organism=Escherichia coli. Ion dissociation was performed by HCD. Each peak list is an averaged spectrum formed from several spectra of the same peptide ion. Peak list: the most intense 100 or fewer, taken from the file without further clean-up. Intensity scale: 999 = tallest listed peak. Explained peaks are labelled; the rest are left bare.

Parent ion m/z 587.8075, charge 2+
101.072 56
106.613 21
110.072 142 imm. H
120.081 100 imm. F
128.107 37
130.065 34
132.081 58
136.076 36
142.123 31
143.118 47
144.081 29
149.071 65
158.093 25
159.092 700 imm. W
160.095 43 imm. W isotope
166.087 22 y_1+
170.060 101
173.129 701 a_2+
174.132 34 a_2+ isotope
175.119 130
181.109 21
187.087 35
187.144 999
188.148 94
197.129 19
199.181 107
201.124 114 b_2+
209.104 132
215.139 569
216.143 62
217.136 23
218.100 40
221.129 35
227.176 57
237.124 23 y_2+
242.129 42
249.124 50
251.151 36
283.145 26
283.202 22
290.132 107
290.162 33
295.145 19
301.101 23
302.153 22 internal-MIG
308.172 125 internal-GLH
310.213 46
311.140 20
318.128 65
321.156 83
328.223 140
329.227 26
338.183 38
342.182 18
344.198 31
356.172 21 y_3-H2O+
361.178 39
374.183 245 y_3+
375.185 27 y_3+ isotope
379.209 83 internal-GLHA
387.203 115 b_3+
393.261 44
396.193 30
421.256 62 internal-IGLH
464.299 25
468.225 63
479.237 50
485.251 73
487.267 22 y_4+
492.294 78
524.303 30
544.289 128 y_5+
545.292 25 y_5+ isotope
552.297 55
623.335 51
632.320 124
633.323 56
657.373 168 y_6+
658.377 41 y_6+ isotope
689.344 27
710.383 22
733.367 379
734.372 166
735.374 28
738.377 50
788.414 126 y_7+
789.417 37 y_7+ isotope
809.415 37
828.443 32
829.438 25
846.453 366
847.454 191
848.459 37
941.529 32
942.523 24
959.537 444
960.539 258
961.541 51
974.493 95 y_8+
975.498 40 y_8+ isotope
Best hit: SIWMIGLHAF (99%)
Modifications: none
Bond coverage: 8 of 9
Protein match: NADH-quinone oxidoreductase subunit I (nuoI, P0AFD6)
Organism: Escherichia coli